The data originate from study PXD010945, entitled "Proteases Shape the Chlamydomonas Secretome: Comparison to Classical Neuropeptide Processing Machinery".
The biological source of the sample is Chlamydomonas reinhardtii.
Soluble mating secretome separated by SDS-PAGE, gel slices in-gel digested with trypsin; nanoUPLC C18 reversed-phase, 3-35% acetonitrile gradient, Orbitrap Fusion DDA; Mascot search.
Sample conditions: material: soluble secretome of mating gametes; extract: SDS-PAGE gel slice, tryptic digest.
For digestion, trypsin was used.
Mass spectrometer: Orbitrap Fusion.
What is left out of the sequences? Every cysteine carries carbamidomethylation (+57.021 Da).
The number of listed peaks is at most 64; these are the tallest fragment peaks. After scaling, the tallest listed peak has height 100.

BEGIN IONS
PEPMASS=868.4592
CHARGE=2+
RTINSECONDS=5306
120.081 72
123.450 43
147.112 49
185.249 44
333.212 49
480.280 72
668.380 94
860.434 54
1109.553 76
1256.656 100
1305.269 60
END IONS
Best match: RQAVVNPENTFFSVK, probable, 90%
Formula: C78H122N22O23 | Monoisotopic mass: 1734.9053 Da | Precursor error: -0.8 ppm | Explained intensity: 47% | Neutral mass: 1734.904 Da
Fragment annotation: {"120.081": "imm. F", "147.112": "y1", "333.212": "y3", "480.280": "y4", "668.380": "b6"}